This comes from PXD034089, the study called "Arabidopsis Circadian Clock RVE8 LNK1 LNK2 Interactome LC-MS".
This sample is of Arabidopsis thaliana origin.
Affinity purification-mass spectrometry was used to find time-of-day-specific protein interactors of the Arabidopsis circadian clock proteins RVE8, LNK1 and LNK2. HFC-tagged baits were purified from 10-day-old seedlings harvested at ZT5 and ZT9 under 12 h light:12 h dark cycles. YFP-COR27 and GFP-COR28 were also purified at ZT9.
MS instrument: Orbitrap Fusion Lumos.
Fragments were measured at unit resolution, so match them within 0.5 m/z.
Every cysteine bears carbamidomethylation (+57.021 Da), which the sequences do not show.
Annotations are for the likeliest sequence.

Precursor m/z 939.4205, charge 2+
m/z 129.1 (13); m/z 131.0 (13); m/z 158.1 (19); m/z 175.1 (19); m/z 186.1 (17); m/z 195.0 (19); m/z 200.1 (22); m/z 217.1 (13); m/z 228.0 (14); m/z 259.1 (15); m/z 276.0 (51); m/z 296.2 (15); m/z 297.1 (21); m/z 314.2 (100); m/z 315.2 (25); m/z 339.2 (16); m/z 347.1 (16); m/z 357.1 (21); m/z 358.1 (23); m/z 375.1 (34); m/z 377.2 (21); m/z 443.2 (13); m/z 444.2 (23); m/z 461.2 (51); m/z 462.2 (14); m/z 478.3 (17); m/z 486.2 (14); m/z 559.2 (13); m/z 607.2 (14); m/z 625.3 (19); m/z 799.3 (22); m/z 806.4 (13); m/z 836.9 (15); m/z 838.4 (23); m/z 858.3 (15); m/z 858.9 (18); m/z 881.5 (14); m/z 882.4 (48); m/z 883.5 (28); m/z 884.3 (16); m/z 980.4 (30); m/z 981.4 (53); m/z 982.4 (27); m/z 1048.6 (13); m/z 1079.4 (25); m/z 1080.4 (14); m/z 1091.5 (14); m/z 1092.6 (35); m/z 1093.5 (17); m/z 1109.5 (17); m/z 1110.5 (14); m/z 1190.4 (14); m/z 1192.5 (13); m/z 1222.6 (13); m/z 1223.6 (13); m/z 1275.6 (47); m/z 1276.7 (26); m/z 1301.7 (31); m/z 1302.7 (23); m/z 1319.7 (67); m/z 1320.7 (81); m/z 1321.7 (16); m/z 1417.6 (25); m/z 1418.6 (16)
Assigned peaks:
158.1 → a2 or y1-NH3
175.1 → y1
186.1 → b2
276.0 → y2
296.2 → b3-H2O
297.1 → b3-NH3
314.2 → b3
377.2 → y3
443.2 → b4-H2O
444.2 → b4-NH3
461.2 → b4
462.2 → b4 isotope
478.3 → y4
625.3 → y5
799.3 → b7
882.4 → y8-H3PO4 or y15++
980.4 → y8
981.4 → y9-H3PO4
982.4 → y9-H3PO4 isotope
1079.4 → y9
1080.4 → y9 isotope
1109.5 → y10-H3PO4
1110.5 → y10-H3PO4 isotope
1190.4 → y10-NH3
1222.6 → y11-H3PO4
1319.7 → y12-H3PO4
1320.7 → y11
1321.7 → y11 isotope
1417.6 → y12
1418.6 → y12 isotope
Leading candidate: NAQM(+15.99)PLQVSTS(+79.97)FTTTR, probability 0.50; NAQM(+15.99)PLQVST(+79.97)SFTTTR, probability 0.25; NAQM(+15.99)PLQVS(+79.97)TSFTTTR, probability 0.20
Protein: Protein REVEILLE 8 (RVE8, Q8RWU3)
Location: 120-135